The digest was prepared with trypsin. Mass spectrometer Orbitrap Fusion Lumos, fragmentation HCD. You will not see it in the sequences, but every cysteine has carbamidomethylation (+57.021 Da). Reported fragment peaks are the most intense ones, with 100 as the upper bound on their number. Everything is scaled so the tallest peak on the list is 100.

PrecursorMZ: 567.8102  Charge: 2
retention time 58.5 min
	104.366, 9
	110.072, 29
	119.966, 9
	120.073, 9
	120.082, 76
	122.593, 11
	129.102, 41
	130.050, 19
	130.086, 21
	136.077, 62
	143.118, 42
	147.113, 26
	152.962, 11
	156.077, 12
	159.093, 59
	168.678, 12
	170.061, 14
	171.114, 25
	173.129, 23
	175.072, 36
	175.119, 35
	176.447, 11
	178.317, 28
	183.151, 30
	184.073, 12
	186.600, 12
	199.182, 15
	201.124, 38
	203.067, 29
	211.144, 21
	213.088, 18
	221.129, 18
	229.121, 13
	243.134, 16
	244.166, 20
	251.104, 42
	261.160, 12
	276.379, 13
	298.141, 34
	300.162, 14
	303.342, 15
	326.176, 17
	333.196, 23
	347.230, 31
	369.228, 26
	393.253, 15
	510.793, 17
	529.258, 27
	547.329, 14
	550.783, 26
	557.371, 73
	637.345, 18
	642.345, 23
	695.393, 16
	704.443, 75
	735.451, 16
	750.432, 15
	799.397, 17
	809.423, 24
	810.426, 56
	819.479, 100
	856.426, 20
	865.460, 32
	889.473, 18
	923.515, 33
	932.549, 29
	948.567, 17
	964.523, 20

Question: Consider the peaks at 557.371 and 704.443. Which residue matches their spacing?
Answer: The match is phenylalanine (F): gap 147.072, residue mass 147.068.

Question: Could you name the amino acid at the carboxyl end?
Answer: Lysine [K].

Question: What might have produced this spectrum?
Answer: DSLDFPLSLK (confidence 98%)

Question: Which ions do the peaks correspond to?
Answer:
147.11	y1
347.23	y3
557.37	y5
704.44	y6
932.55	y8
203.07	b2
129.10	y1-H2O
130.09	y1-NH3
298.14	b3-H2O
175.07	a2
120.08	imm. F

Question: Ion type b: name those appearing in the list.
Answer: b2.

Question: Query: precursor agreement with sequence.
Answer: Error +7.9 ppm vs. calculated m/z 567.8057.

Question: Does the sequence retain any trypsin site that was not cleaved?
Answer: Count: 0.

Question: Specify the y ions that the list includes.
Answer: y1, y3, y5, y6 and y8.